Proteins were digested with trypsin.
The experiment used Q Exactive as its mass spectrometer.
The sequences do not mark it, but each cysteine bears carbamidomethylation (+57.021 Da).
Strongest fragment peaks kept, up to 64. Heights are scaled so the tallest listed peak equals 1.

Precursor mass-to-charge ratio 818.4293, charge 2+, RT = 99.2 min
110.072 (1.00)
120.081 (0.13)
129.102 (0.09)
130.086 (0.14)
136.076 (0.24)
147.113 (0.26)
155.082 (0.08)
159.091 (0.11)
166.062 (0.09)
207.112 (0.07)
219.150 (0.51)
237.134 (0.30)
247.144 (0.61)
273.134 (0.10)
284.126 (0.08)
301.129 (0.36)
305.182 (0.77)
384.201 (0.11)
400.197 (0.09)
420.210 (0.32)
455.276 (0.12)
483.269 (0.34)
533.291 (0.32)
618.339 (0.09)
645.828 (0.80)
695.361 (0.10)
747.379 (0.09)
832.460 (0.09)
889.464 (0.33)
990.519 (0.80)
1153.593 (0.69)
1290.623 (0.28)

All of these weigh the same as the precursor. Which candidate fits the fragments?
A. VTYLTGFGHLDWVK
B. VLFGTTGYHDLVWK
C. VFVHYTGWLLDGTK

Answer: C
Counting the matched b and y ions gives 1 for A, 1 for B and 14 for C.

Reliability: 99%
Assigned peaks: {"110.072": "immonium H", "990.519": "y9", "645.828": "y11^2", "305.182": "y3", "1153.593": "y10", "247.144": "b2", "219.150": "a2", "301.129": "internal HY", "483.269": "b4", "889.464": "y8", "420.210": "y4", "533.291": "y5", "237.134": "internal VH", "1290.623": "y11", "147.113": "y1", "136.076": "immonium Y", "130.086": "y1-NH3", "120.081": "immonium F", "455.276": "a4", "159.091": "immonium W", "384.201": "internal FVH", "273.134": "internal HY-CO", "695.361": "y12^2", "129.102": "y1-H2O", "832.460": "y7", "747.379": "b6", "400.197": "internal VHY"}